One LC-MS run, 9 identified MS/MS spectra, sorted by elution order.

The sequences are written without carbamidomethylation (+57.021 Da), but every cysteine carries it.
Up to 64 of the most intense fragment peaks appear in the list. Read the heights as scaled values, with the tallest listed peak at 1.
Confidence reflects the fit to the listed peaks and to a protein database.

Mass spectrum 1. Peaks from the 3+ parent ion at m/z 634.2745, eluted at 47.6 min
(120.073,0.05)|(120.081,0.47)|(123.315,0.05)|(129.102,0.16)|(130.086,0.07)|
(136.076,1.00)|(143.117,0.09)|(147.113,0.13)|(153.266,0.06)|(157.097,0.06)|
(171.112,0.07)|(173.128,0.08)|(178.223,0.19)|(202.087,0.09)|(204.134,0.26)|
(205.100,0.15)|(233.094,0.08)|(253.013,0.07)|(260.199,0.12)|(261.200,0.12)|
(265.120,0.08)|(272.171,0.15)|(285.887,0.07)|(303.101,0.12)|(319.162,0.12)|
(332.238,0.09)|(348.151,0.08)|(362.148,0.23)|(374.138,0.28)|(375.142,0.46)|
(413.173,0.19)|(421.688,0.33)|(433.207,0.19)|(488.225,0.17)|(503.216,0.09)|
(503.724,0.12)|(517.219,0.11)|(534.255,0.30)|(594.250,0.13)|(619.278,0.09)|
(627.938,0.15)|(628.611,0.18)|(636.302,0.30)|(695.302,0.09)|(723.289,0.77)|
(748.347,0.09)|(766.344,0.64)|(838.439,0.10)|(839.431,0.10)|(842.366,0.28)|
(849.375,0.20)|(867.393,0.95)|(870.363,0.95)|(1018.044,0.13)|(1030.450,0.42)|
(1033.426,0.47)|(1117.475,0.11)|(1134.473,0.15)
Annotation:
y1	147.11
y2	204.13
y3	319.16
y4	433.21
y5	534.26
y7	766.34
y8	867.39
y9	1030.45
b4	594.25
b5	723.29
b5++	362.15
b6	870.36
b7	1033.43
b7++	517.22
b8	1134.47
y1-H2O	129.10
y1-NH3	130.09
y8-H2O	849.38
a6	842.37
p-H2O+++	627.94
int YT	265.12
imm. F	120.08
imm. Y	136.08
Best candidate: YRCNEFYTMTTNDGK at M+1
Reliability: high, 99%
Order not shown by the fragments: Y1-N4, M9-T10

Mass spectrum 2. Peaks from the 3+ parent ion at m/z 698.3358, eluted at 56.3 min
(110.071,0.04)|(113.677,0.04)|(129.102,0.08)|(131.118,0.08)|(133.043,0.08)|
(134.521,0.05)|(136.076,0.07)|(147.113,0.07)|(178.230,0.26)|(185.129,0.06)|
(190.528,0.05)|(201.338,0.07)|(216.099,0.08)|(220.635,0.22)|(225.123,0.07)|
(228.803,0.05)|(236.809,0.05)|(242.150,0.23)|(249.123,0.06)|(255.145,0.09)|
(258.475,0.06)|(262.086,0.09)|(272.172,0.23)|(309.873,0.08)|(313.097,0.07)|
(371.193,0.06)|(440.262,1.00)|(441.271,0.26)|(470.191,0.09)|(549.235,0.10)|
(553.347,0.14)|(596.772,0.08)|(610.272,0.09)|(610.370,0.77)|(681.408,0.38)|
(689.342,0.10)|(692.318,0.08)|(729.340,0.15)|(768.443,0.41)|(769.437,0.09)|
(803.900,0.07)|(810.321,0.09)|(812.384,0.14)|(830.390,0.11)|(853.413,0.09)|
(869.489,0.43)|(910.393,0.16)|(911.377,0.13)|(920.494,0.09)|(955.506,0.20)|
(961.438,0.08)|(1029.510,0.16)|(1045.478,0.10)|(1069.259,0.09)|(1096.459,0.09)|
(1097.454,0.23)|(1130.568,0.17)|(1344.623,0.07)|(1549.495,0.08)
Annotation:
y2	272.17
y4	440.26
y4++	220.64
y5	553.35
y6	610.37
y7	681.41
y8	768.44
y9	869.49
y10	1029.51
y11	1130.57
b2	242.15
b3	371.19
b7	729.34
b8	830.39
b9	961.44
y2-NH3	255.15
b2-NH3	225.12
b8-H2O	812.38
int SAG	216.10
int TC	262.09
imm. C(cam)	133.04
Best candidate: LQEGDSVTMTCTSAGLPAPR at M+2
Reliability: high, 99%
Order not shown by the fragments: L1-Q2, G4-V7, P17-A18, P19-R20

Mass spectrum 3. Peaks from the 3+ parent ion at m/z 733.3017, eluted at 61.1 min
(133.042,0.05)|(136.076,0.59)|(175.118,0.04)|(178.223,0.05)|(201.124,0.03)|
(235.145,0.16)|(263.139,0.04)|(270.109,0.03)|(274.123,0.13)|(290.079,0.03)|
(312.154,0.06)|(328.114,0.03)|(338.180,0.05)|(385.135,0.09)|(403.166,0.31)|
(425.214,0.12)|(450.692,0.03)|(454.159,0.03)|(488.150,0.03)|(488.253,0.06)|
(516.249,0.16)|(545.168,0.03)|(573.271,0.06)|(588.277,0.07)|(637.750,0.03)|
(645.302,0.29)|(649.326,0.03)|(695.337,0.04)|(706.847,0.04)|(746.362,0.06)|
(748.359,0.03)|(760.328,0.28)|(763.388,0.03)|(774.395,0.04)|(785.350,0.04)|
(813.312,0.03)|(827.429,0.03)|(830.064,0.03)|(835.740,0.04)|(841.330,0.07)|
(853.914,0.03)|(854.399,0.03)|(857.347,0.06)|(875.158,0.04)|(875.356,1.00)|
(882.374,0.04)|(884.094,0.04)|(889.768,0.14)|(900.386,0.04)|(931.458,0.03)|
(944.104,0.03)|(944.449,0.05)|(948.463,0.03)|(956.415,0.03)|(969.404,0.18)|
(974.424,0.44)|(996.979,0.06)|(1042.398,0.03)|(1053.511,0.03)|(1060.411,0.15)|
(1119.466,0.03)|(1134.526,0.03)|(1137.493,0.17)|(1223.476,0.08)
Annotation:
y1	175.12
y2	338.18
y3	425.21
y4	588.28
y5	645.30
y6	760.33
y7	875.36
y8	974.42
y9	1137.49
y14++	841.33
y17++	1042.40
b2	274.12
b3	403.17
b4	516.25
b5	573.27
b7	785.35
b8	900.39
b9	1060.41
b10	1223.48
y7-H2O	857.35
y8-H2O	956.42
y9-H2O	1119.47
b8-H2O	882.37
a4	488.25
int YV-CO	235.15
int YV	263.14
int GPD	270.11
int CE	290.08
int PDD	328.11
int GPDD	385.14
imm. C(cam)	133.04
imm. Y	136.08
Best candidate: LCEIGPDDCYVDDGYSYR at M+1
Reliability: high, 99%
Order not shown by the fragments: P6-D7

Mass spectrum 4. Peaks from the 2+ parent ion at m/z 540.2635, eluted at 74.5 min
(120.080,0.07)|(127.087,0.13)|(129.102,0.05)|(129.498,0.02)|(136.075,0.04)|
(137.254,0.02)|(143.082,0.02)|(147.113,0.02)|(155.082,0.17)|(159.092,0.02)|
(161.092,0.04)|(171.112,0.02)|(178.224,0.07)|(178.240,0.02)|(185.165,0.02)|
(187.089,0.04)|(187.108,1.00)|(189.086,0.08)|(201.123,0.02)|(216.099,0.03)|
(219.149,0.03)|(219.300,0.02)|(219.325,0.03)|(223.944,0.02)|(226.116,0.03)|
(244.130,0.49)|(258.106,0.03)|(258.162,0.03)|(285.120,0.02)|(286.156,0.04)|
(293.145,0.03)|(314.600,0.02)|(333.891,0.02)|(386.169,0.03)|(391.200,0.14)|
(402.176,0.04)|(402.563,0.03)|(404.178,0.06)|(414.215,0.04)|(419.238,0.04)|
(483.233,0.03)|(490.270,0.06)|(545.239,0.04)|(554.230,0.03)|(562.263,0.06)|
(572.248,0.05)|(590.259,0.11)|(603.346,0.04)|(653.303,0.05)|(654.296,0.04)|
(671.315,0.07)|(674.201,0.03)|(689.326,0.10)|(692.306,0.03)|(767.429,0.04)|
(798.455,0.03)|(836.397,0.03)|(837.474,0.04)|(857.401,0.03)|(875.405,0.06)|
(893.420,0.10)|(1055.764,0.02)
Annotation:
y2	187.11
y3	244.13
y4	391.20
y5	490.27
b2	189.09
b4	404.18
b5	590.26
b6	689.33
b7	836.40
b8	893.42
b4-H2O	386.17
b5-H2O	572.25
b6-H2O	671.32
b8-H2O	875.41
a2	161.09
a5	562.26
int GP-CO	127.09
int GP	155.08
int SQ	216.10
int WV-CO	258.16
int WV	286.16
int SQW	402.18
int QWV	414.22
imm. F	120.08
imm. W	159.09
Best candidate: TSSQWVFGPA
Reliability: high, 99%
Order not shown by the fragments: T1-S2, S3-Q4, P9-A10

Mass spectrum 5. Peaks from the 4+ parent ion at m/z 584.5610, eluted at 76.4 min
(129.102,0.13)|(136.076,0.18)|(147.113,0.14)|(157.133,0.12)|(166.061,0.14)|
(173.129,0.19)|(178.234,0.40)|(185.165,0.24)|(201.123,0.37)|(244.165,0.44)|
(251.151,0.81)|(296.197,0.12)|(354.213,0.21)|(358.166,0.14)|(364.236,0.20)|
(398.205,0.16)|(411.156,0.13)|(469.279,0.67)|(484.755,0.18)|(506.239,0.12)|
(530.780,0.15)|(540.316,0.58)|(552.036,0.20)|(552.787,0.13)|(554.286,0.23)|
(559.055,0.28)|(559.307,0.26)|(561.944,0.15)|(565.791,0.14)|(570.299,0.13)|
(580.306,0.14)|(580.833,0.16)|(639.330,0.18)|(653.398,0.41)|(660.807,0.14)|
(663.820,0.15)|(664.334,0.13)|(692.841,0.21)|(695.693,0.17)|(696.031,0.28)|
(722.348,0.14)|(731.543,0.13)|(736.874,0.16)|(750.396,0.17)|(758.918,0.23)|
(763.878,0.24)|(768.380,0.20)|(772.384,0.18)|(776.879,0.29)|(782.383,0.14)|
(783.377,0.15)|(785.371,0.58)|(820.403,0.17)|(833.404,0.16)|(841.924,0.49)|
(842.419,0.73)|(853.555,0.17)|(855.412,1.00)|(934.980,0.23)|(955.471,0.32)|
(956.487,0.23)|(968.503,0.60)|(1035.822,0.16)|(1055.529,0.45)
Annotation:
y1	147.11
y2	244.17
y4	469.28
y5	540.32
y6	653.40
y19+++	695.69
b2	251.15
b3	364.24
b6	664.33
b10++	580.83
b14++	785.37
b15++	841.92
y1-H2O	129.10
y3-H2O	354.21
y13-H2O++	692.84
b15-NH3++	833.40
p-NH3++++	580.31
y19+++ isotope	696.03
b15++ isotope	842.42
Best candidate: LHLEGNRLQVLGEGLLAPQPK, carrying an iron(III) ion in place of three protons (+52.911 Da) at an undetermined site
Reliability: fairly high, 90%

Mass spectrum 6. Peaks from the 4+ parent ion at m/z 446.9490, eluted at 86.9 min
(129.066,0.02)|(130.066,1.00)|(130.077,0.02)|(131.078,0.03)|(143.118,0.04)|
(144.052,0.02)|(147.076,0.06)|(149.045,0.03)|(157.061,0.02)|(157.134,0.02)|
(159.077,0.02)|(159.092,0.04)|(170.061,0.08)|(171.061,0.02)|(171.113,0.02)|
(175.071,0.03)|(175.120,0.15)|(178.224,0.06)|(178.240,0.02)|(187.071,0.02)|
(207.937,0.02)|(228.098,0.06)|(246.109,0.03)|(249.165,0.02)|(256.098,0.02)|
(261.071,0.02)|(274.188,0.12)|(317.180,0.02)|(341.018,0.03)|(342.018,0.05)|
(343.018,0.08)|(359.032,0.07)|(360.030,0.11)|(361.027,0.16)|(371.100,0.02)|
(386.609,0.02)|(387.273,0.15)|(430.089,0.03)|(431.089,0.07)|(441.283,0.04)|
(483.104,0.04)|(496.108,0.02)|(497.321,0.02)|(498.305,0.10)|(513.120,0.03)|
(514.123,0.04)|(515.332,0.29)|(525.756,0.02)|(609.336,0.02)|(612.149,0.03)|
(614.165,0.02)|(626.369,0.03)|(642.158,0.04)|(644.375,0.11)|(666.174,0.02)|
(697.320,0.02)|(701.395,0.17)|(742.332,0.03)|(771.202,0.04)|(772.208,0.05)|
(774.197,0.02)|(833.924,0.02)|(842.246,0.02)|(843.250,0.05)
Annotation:
y1	175.12
y2	274.19
y3	387.27
y4	515.33
y5	644.38
b2	175.07
b3	246.11
b5	513.12
b6	642.16
b7	771.20
b8	842.25
y4-H2O	497.32
y4-NH3	498.31
y5-H2O	626.37
b2-H2O	157.06
b3-H2O	228.10
a2	147.08
a6	614.17
imm. W	159.09
Best candidate: SSAVDEEALWEQLVR, carrying an iron(III) ion in place of three protons (+52.911 Da) at an undetermined site
Reliability: fairly high, 90%

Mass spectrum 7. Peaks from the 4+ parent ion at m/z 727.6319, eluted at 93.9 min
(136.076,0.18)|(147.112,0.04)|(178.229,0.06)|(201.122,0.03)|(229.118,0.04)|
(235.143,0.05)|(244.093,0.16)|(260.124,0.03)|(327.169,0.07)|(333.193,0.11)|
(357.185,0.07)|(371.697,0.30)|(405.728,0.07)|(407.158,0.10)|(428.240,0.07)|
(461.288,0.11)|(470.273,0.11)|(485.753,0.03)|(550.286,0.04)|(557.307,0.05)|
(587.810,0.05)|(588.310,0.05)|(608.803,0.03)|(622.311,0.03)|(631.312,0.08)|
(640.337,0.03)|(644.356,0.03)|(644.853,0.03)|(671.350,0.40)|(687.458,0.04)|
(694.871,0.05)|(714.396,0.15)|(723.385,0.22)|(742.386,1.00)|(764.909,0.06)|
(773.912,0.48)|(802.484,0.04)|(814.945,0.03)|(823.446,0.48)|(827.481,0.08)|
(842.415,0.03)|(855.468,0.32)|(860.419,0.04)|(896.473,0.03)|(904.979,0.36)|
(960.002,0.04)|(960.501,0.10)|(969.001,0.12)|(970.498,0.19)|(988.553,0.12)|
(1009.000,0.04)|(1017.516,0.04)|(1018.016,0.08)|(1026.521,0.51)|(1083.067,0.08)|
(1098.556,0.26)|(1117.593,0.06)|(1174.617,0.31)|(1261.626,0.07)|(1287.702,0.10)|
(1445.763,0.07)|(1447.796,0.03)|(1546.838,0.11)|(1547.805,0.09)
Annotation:
y1	147.11
y2	333.19
y3	461.29
y5	687.46
y6	802.48
y8	988.55
y9	1117.59
y10	1174.62
y10++	587.81
y11	1287.70
y11++	644.36
y12++	694.87
y13	1445.76
y13++	723.39
y14++	773.91
y15++	823.45
y16++	904.98
y17++	969.00
y18++	1026.52
y19++	1083.07
b3	357.19
b4	470.27
b5	557.31
b6	671.35
b7	742.39
b7++	371.70
b8	855.47
b8++	428.24
b9	970.50
b9++	485.75
b10	1098.56
b11	1261.63
b11++	631.31
y14-H2O++	764.91
y16-NH3++	896.47
y17-H2O++	960.00
y17-NH3++	960.50
y18-H2O++	1017.52
y18-NH3++	1018.02
b6-H2O++	327.17
b11-H2O++	622.31
a7	714.40
a8	827.48
int IS	201.12
int ID	229.12
int DQ	244.09
int TGT	260.12
int DQY	407.16
imm. Y	136.08
y10++ isotope	588.31
y11++ isotope	644.85
Best candidate: RAEISNAIDQYVTGTIGEGEDLIKWK at M+1
Reliability: high, 99%
Order not shown by the fragments: R1-E3, G19-E20

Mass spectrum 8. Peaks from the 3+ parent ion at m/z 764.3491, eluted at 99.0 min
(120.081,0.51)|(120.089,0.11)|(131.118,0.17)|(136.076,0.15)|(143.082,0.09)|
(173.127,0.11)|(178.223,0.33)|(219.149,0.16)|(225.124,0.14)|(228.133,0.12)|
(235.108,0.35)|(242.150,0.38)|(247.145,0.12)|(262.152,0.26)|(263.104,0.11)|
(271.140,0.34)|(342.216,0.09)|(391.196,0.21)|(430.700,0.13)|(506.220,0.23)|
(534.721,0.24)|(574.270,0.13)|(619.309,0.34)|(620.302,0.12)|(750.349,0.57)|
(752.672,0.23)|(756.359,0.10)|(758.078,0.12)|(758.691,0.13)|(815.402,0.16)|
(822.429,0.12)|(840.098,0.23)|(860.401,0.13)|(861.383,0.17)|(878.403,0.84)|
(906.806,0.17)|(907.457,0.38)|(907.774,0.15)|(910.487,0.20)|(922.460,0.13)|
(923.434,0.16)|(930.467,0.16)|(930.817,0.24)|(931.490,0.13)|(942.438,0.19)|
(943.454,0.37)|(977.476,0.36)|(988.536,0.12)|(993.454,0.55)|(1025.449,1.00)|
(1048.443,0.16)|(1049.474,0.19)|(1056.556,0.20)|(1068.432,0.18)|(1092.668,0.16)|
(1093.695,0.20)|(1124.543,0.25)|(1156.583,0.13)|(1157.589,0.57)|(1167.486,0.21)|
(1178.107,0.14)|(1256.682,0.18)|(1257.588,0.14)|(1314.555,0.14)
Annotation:
y2	262.15
y3	391.20
y4	506.22
y5	619.31
y6	750.35
y7	878.40
y8	977.48
y9	1124.54
y15++	923.43
y17++	1025.45
b2	242.15
b9	1068.43
b10	1167.49
b11	1314.56
y7-H2O	860.40
y7-NH3	861.38
y7-H2O++	430.70
y17-CH4SO++	993.45
b2-NH3	225.12
int VF-CO	219.15
int NL	228.13
int VF	247.15
imm. F	120.08
Best candidate: LQGM(ox)ENLEDVFVQMLDESR plus a sodium ion in place of a proton (+21.982 Da), site not determined
Reliability: fairly high, 90%

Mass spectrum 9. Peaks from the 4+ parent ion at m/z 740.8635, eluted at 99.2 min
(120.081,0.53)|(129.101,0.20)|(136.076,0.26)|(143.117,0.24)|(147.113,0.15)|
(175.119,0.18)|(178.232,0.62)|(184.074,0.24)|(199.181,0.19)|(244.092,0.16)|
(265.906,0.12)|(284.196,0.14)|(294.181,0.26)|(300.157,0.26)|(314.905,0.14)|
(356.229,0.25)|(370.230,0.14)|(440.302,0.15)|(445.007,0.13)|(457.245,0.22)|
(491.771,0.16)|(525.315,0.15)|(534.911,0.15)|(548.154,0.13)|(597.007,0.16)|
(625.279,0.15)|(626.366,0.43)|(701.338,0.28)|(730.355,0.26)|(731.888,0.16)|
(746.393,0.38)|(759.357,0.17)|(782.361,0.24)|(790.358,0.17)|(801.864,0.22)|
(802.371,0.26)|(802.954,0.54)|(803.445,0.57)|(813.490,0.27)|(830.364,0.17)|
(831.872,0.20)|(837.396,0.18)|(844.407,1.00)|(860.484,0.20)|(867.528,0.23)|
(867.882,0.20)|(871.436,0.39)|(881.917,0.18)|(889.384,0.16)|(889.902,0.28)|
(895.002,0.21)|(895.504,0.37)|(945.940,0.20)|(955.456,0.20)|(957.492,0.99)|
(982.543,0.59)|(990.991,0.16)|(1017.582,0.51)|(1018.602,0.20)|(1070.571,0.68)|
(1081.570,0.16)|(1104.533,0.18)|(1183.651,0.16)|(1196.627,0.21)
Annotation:
y1	147.11
y2	294.18
y3	457.25
y5	730.36
y6	844.41
y7	957.49
y8	1070.57
y9	1183.65
b3	284.20
b4	440.30
b6	626.37
b7++	370.23
b9	982.54
b9++	491.77
b11++	625.28
b16++	889.38
b17++	945.94
y1-H2O	129.10
a2	143.12
int DAL	300.16
imm. F	120.08
imm. Y	136.08
Best candidate: GLIRDALQDVDPATQMLLLNCLYFK, carrying an iron(III) ion in place of three protons (+52.911 Da) at an undetermined site
Reliability: fairly high, 90%

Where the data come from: Proteins were digested with trypsin. Measured on Orbitrap Fusion Lumos (HCD).